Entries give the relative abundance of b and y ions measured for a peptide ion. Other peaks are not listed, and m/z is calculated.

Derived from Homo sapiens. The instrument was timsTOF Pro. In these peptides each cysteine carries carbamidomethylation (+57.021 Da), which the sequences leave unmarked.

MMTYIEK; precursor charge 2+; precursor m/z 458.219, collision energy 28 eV
[784.391, 999] = y6
[653.350, 884] = y5
[552.303, 502] = y4
[389.239, 502] = y3
[276.155, 780] = y2

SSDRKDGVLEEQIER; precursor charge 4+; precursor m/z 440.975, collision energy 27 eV
[845.411, 333] = b8
[746.343, 489] = b7
[689.321, 638] = b6
[658.346, 305] = y11++
[608.794, 602] = b11++
[594.299, 78] = y10++
[545.304, 298] = y4
[479.751, 963] = b9++
[423.209, 822] = b8++
[417.246, 716] = y3
[373.675, 999] = b7++
[304.162, 588] = y2

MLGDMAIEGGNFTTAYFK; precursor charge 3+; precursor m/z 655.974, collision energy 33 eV
[1347.658, 344] = y12
[1234.574, 335] = y11
[1105.531, 249] = y10
[1089.470, 454] = b11
[991.488, 387] = y8
[975.427, 148] = b10
[917.938, 401] = y17++
[877.445, 492] = y7
[732.342, 330] = b7
[730.377, 999] = y6
[709.851, 535] = y13++
[674.333, 239] = y12++
[629.329, 335] = y5
[619.258, 913] = b6
[548.221, 253] = b5
[528.282, 272] = y4
[496.248, 134] = y8++
[457.245, 607] = y3
[417.180, 621] = b4
[294.181, 598] = y2
[245.132, 406] = b2

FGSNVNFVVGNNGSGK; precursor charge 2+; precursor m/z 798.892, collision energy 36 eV
[1191.612, 797] = y12
[1092.543, 835] = y11
[978.500, 999] = y10
[964.489, 734] = b9
[865.420, 645] = b8
[831.432, 683] = y9
[766.352, 126] = b7
[732.363, 557] = y8
[633.295, 759] = y7
[619.283, 999] = b6
[505.241, 885] = b5
[462.231, 430] = y5
[406.172, 809] = b4

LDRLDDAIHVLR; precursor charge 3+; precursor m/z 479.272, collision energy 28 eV
[1051.589, 137] = y9
[938.505, 193] = y8
[912.479, 476] = b8
[799.394, 279] = b7
[728.357, 999] = b6
[708.452, 399] = y6
[661.862, 403] = y11++
[637.414, 266] = y5
[613.330, 377] = b5
[524.330, 592] = y4
[498.303, 416] = b4
[400.201, 352] = b7++
[387.271, 798] = y3
[288.203, 232] = y2
[262.669, 527] = y4++

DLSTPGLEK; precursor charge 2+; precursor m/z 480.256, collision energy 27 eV
[844.477, 469] = y8
[731.393, 493] = y7
[644.361, 999] = y6
[543.314, 715] = y5
[446.261, 752] = y4
[389.239, 826] = y3
[276.155, 913] = y2

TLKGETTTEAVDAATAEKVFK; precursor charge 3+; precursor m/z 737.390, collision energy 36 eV
[1580.817, 98] = y15
[1560.775, 67] = b16
[1378.721, 90] = y13
[1317.653, 70] = b13
[1249.679, 100] = y12
[1246.616, 133] = b12
[1178.642, 120] = y11
[1131.589, 168] = b11
[1079.573, 538] = y10
[1055.057, 90] = y20++
[1032.528, 325] = b20++
[1032.521, 270] = b10
[998.515, 114] = y19++
[964.546, 719] = y9
[961.484, 488] = b9
[958.994, 148] = b19++
[934.468, 299] = y18++
[909.460, 119] = b18++
[905.957, 187] = y17++
[893.509, 565] = y8
[845.413, 56] = b17++
[841.436, 162] = y16++
[832.441, 247] = b8
[822.472, 999] = y7
[790.912, 106] = y15++
[780.891, 50] = b16++
[745.373, 77] = b15++
[740.388, 124] = y14++
[731.393, 354] = b7
[721.424, 431] = y6
[694.849, 127] = b14++
[689.864, 145] = y13++
[659.330, 228] = b13++
[650.387, 353] = y5
[630.346, 173] = b6
[625.343, 130] = y12++
[623.812, 443] = b12++
[589.824, 140] = y11++
[566.298, 180] = b11++
[540.290, 300] = y10++
[529.298, 610] = b5
[521.345, 648] = y4
[516.764, 292] = b10++
[482.777, 183] = y9++
[481.245, 451] = b9++
[447.258, 114] = y8++
[416.724, 263] = b8++
[411.740, 297] = y7++
[400.255, 108] = b4
[393.250, 353] = y3
[366.200, 44] = b7++
[361.216, 176] = y6++
[343.234, 107] = b3
[294.181, 273] = y2
[215.139, 170] = b2

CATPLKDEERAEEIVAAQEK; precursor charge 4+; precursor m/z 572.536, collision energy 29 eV
[929.481, 385] = y16++
[906.943, 137] = b16++
[872.939, 473] = y15++
[821.891, 378] = b14++
[808.892, 301] = y14++
[765.349, 602] = b13++
[758.441, 195] = y7
[751.378, 168] = y13++
[645.357, 282] = y6
[546.288, 999] = y5
[475.251, 221] = y4
[458.216, 286] = b8++
[430.175, 313] = b4
[404.214, 198] = y3
[333.123, 286] = b3
[232.075, 393] = b2